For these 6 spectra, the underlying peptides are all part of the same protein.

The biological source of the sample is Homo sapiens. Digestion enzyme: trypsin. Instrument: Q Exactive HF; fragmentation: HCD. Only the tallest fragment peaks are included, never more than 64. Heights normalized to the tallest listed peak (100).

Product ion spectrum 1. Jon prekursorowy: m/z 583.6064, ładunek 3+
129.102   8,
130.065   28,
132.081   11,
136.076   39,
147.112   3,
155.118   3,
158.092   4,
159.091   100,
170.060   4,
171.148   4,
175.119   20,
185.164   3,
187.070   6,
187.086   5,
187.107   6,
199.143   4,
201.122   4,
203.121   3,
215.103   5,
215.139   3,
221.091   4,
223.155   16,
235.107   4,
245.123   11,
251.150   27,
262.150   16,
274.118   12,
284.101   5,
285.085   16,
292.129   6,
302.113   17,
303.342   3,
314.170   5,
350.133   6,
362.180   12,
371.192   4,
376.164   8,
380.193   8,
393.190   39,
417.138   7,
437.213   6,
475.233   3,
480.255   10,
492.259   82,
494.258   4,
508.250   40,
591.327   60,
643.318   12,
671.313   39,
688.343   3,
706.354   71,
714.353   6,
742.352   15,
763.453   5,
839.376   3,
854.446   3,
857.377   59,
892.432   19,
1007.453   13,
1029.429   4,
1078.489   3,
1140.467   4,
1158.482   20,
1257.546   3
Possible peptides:
  HLEGAYADWDVVMSR (very strong)
What each peak is:
129.102   8 (?),
130.065   28 (?),
132.081   11 (?),
136.076   39 (immonium Y),
147.112   3 (?),
155.118   3 (?),
158.092   4 (y1-NH3),
159.091   100 (immonium W),
170.060   4 (?),
171.148   4 (int. VV-CO),
175.119   20 (y1),
185.164   3 (?),
187.070   6 (int. EG),
187.086   5 (?),
187.107   6 (int. DV-CO),
199.143   4 (int. VV),
201.122   4 (?),
203.121   3 (?),
215.103   5 (int. DV),
215.139   3 (?),
221.091   4 (?),
223.155   16 (a2),
235.107   4 (int. AY),
245.123   11 (y2-NH3),
251.150   27 (b2),
262.150   16 (y2),
274.118   12 (int. DW-CO),
284.101   5 (?),
285.085   16 (?),
292.129   6 (int. GAY),
302.113   17 (int. DW),
303.342   3 (?),
314.170   5 (int. DVV),
350.133   6 (int. YAD),
362.180   12 (b3-H2O),
371.192   4 (int. LEGA),
376.164   8 (y3-NH3),
380.193   8 (b3),
393.190   39 (y3),
417.138   7 (int. DWD),
437.213   6 (b4),
475.233   3 (y4-NH3),
480.255   10 (a5),
492.259   82 (y4),
494.258   4 (?),
508.250   40 (b5),
591.327   60 (y5),
643.318   12 (a6),
671.313   39 (b6),
688.343   3 (y6-H2O),
706.354   71 (y6),
714.353   6 (a7),
742.352   15 (b7),
763.453   5 (?),
839.376   3 (?),
854.446   3 (?),
857.377   59 (b8),
892.432   19 (y7),
1007.453   13 (y8),
1029.429   4 (?),
1078.489   3 (y9),
1140.467   4 (b10-H2O),
1158.482   20 (b10),
1257.546   3 (b11)

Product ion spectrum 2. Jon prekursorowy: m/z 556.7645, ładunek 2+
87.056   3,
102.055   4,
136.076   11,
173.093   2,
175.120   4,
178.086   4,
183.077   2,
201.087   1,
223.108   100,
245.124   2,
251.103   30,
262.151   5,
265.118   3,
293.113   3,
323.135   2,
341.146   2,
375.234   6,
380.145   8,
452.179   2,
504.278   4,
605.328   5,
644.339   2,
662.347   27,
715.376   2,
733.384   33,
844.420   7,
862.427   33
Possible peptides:
  SYEAGTEISR (very strong)
What each peak is:
87.056   3 (?),
102.055   4 (immonium E),
136.076   11 (immonium Y),
173.093   2 (int. EA-CO),
175.120   4 (y1),
178.086   4 (?),
183.077   2 (int. EA-H2O),
201.087   1 (int. EA),
223.108   100 (a2),
245.124   2 (y2-NH3),
251.103   30 (b2),
262.151   5 (y2),
265.118   3 (int. YE-CO),
293.113   3 (int. YE),
323.135   2 (?),
341.146   2 (?),
375.234   6 (y3),
380.145   8 (b3),
452.179   2 (?),
504.278   4 (y4),
605.328   5 (y5),
644.339   2 (y6-H2O),
662.347   27 (y6),
715.376   2 (y7-H2O),
733.384   33 (y7),
844.420   7 (y8-H2O),
862.427   33 (y8)

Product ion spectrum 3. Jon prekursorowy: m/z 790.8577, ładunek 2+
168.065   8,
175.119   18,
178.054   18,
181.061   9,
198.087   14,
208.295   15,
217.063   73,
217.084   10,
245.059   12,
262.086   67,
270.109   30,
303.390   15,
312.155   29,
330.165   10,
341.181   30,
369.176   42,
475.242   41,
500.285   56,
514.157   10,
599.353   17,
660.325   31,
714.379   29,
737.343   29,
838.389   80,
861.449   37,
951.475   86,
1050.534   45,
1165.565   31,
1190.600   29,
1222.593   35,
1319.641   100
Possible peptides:
  M(ox)NPGDVITFDNWR (strong)
What each peak is:
168.065   8 (?),
175.119   18 (y1),
178.054   18 (?),
181.061   9 (?),
198.087   14 (b2-CH4SO),
208.295   15 (?),
217.063   73 (?),
217.084   10 (?),
245.059   12 (b2-NH3),
262.086   67 (b2),
270.109   30 (int. PGD),
303.390   15 (?),
312.155   29 (?),
330.165   10 (?),
341.181   30 (?),
369.176   42 (int. PGDV),
475.242   41 (y3),
500.285   56 (?),
514.157   10 (b5-NH3),
599.353   17 (?),
660.325   31 (y11^2),
714.379   29 (?),
737.343   29 (y5),
838.389   80 (y6),
861.449   37 (?),
951.475   86 (y7),
1050.534   45 (y8),
1165.565   31 (y9),
1190.600   29 (?),
1222.593   35 (y10),
1319.641   100 (y11)

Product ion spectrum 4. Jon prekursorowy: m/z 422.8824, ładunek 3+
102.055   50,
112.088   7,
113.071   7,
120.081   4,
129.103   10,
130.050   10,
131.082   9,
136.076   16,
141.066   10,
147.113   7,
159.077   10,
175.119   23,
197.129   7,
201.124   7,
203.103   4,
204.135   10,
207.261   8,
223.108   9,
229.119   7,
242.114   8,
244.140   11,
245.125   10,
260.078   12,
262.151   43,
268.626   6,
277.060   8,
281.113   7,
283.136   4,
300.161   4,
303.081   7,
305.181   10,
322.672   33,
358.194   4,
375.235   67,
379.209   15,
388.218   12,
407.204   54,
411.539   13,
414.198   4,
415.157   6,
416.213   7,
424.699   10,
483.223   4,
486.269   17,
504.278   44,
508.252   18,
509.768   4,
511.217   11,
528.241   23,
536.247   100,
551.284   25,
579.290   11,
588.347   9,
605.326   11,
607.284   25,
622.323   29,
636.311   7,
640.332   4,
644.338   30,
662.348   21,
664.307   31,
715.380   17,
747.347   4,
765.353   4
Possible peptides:
  IDANNVAYTTGK (very strong)
What each peak is:
102.055   50 (?),
112.088   7 (?),
113.071   7 (?),
120.081   4 (?),
129.103   10 (y1-H2O),
130.050   10 (?),
131.082   9 (?),
136.076   16 (immonium Y),
141.066   10 (?),
147.113   7 (y1),
159.077   10 (?),
175.119   23 (?),
197.129   7 (?),
201.124   7 (a2),
203.103   4 (?),
204.135   10 (y2),
207.261   8 (?),
223.108   9 (?),
229.119   7 (b2),
242.114   8 (?),
244.140   11 (?),
245.125   10 (?),
260.078   12 (?),
262.151   43 (?),
268.626   6 (?),
277.060   8 (?),
281.113   7 (?),
283.136   4 (?),
300.161   4 (?),
303.081   7 (?),
305.181   10 (y3),
322.672   33 (?),
358.194   4 (?),
375.235   67 (?),
379.209   15 (?),
388.218   12 (y4-H2O),
407.204   54 (?),
411.539   13 (?),
414.198   4 (b4),
415.157   6 (?),
416.213   7 (?),
424.699   10 (?),
483.223   4 (?),
486.269   17 (?),
504.278   44 (?),
508.252   18 (?),
509.768   4 (?),
511.217   11 (b5-NH3),
528.241   23 (b5),
536.247   100 (?),
551.284   25 (y5-H2O),
579.290   11 (?),
588.347   9 (?),
605.326   11 (?),
607.284   25 (?),
622.323   29 (y6-H2O),
636.311   7 (?),
640.332   4 (y6),
644.338   30 (?),
662.348   21 (?),
664.307   31 (?),
715.380   17 (?),
747.347   4 (?),
765.353   4 (?)

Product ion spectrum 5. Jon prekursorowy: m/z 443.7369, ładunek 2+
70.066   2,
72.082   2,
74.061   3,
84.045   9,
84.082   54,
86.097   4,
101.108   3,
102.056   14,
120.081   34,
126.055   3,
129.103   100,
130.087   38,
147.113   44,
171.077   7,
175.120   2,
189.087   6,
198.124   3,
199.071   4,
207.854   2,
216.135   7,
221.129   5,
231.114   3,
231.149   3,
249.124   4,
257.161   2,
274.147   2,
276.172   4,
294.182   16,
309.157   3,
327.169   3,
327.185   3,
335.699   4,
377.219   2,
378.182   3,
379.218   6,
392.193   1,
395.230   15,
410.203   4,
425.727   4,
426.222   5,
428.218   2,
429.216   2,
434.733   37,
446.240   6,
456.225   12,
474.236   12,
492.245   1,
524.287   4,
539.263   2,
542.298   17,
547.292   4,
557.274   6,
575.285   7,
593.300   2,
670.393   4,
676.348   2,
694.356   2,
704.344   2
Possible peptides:
  ESKFTFK (very strong)
What each peak is:
70.066   2 (?),
72.082   2 (?),
74.061   3 (immonium T),
84.045   9 (immonium E-H2O),
84.082   54 (immonium K-NH3),
86.097   4 (?),
101.108   3 (immonium K),
102.056   14 (a1),
120.081   34 (immonium F),
126.055   3 (?),
129.103   100 (y1-H2O),
130.087   38 (y1-NH3),
147.113   44 (y1),
171.077   7 (?),
175.120   2 (?),
189.087   6 (a2),
198.124   3 (int. SK-H2O),
199.071   4 (b2-H2O),
207.854   2 (?),
216.135   7 (int. SK),
221.129   5 (int. FT-CO),
231.114   3 (int. FT-H2O),
231.149   3 (?),
249.124   4 (int. FT),
257.161   2 (?),
274.147   2 (?),
276.172   4 (y2-H2O),
294.182   16 (y2),
309.157   3 (?),
327.169   3 (b3-H2O),
327.185   3 (y5-NH3^2),
335.699   4 (y5^2),
377.219   2 (y3-H2O),
378.182   3 (?),
379.218   6 (y6^2),
392.193   1 (?),
395.230   15 (y3),
410.203   4 (?),
425.727   4 (?),
426.222   5 (?),
428.218   2 (?),
429.216   2 (?),
434.733   37 (prec-H2O^2),
446.240   6 (?),
456.225   12 (?),
474.236   12 (b4-H2O),
492.245   1 (b4),
524.287   4 (y4-H2O),
539.263   2 (?),
542.298   17 (y4),
547.292   4 (?),
557.274   6 (?),
575.285   7 (b5-H2O),
593.300   2 (b5),
670.393   4 (y5),
676.348   2 (?),
694.356   2 (?),
704.344   2 (?)

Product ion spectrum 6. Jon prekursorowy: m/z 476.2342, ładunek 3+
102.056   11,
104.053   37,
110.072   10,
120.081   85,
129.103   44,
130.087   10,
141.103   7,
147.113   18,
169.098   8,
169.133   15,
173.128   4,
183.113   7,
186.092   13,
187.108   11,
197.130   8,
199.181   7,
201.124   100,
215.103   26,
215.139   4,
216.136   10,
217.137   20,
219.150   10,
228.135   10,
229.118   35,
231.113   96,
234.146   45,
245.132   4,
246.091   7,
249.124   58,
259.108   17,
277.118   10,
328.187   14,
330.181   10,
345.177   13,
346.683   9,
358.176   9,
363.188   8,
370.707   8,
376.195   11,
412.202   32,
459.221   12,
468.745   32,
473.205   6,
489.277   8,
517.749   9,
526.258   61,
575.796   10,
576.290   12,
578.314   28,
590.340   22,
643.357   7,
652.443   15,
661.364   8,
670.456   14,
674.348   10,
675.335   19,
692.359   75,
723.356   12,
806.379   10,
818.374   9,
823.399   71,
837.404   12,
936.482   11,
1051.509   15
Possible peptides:
  EFVDLMNSKESK (very strong)
What each peak is:
102.056   11 (a1),
104.053   37 (immonium M),
110.072   10 (?),
120.081   85 (immonium F),
129.103   44 (y1-H2O),
130.087   10 (y1-NH3),
141.103   7 (?),
147.113   18 (y1),
169.098   8 (?),
169.133   15 (?),
173.128   4 (?),
183.113   7 (?),
186.092   13 (?),
187.108   11 (int. VD-CO),
197.130   8 (?),
199.181   7 (?),
201.124   100 (int. DL-CO),
215.103   26 (int. VD),
215.139   4 (?),
216.136   10 (y2-H2O),
217.137   20 (int. LM-CO),
219.150   10 (?),
228.135   10 (?),
229.118   35 (int. DL),
231.113   96 (?),
234.146   45 (y2),
245.132   4 (int. LM),
246.091   7 (int. MN),
249.124   58 (a2),
259.108   17 (b2-H2O),
277.118   10 (b2),
328.187   14 (int. VDL),
330.181   10 (?),
345.177   13 (y3-H2O),
346.683   9 (y6^2),
358.176   9 (b3-H2O),
363.188   8 (y3),
370.707   8 (?),
376.195   11 (?),
412.202   32 (y7^2),
459.221   12 (int. NSKE),
468.745   32 (y8^2),
473.205   6 (b4-H2O),
489.277   8 (?),
517.749   9 (y9-NH3^2),
526.258   61 (y9^2),
575.796   10 (y10^2),
576.290   12 (?),
578.314   28 (y5),
590.340   22 (?),
643.357   7 (?),
652.443   15 (?),
661.364   8 (?),
670.456   14 (?),
674.348   10 (y6-H2O),
675.335   19 (y6-NH3),
692.359   75 (y6),
723.356   12 (?),
806.379   10 (y7-NH3),
818.374   9 (?),
823.399   71 (y7),
837.404   12 (?),
936.482   11 (y8),
1051.509   15 (y9)

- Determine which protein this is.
  Gamma-butyrobetaine dioxygenase (BBOX1, O75936).

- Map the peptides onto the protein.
  IDANNVAYTTGK (187-198), EFVDLMNSKESK (316-327), ESKFTFK (325-331), MNPGDVITFDNWR (332-344), SYEAGTEISR (351-360), HLEGAYADWDVVMSR (361-375).

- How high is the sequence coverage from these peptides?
  The peptides include 66 of the 387 residues of the protein (17%).